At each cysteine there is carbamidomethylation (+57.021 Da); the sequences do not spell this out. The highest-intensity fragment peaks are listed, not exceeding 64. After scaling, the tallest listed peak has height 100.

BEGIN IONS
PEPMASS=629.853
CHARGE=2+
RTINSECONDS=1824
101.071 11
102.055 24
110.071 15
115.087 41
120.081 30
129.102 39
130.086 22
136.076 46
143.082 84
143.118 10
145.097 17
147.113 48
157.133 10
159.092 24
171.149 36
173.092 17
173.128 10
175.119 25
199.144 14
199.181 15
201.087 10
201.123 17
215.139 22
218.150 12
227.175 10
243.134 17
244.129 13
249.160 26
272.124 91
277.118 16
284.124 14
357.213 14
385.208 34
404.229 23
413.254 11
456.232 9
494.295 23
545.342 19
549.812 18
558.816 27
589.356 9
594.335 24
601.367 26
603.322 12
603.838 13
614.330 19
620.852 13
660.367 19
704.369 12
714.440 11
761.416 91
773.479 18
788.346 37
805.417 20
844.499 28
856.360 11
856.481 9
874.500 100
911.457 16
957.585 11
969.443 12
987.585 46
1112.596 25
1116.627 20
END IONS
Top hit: AAELLTDRLEK
Confidence: 99%
Competing matches: none
Elemental formula: C54H95N15O19; Bonds covered: 8 of 10; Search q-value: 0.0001; Protein match: ATP synthase gamma chain (atpG, D6B6V4); Location: 99-109; Taxon: Streptomyces albidoflavus
Identified fragments: y1 147.11, y4 545.34, y5 660.37, y6 761.42, y7 874.50, y8 987.59, y8^2+ 494.30, y9 1116.63, y9^2+ 558.82, y10^2+ 594.34, b2 143.08, b3 272.12, b4 385.21, b10 1112.60, y1-H2O 129.10, y1-NH3 130.09, y9-H2O^2+ 549.81, a2 115.09, a3 244.13, a4 357.21, parent-H2O^2+ 620.85, int. AE-CO 173.09, int. LL-CO 199.18, int. AE 201.09, int. LT 215.14, int. LL 227.18, int. EL 243.13, Imm-E 102.06

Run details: Digestion of the proteins employed trypsin. MS2 spectra: HCD, acquired on Orbitrap Exploris 480.